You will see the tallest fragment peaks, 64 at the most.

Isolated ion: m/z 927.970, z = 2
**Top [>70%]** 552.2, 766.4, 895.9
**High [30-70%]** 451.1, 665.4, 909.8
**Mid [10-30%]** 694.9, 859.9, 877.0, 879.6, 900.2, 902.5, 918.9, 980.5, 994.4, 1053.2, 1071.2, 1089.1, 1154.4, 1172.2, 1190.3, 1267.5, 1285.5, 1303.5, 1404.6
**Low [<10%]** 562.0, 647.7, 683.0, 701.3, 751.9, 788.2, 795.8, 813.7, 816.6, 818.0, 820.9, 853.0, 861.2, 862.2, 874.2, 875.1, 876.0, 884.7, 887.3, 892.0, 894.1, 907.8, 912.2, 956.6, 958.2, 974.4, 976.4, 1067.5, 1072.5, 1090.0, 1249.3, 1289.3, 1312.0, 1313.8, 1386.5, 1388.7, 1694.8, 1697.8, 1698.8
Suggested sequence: DSTYSM(ox)SSTLTLTK(tmtpro), probability 0.99
PTMs: oxidation on M6 and a TMTpro tag on K14 | Chemical formula: C72[13C]7H132N16[15N]2O30S | Calculated mass: 1853.9253 Da | Bonds covered: 9 of 13 | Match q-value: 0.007
Peak labels:
ion	m/z
y1	451.1
y2	552.2
y3	665.4
y4	766.4
y5	879.6
y6	980.5
y7	1067.5
y8	1154.4
y10	1388.7
y10(2+)	694.9
b6	701.3
b7	788.2
b8	875.1
b9	976.4
b10	1089.1
b11	1190.3
b12	1303.5
b13	1404.6
y12-H2O(2+)	818.0
b6-H2O	683.0
b9-H2O	958.2
b10-H2O	1071.2
b11-H2O	1172.2
b12-H2O	1285.5
b13-H2O	1386.5
parent-H2O(2+)	918.9
b10 iso1	1090.0

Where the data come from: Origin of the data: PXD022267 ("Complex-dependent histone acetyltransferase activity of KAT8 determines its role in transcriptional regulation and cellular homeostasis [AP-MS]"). The sample was taken from Homo sapiens. Proteins were digested with trypsin. Note that the data were acquired on Orbitrap Fusion Lumos with CID fragmentation. Expect fragment mass errors of up to 0.5 m/z.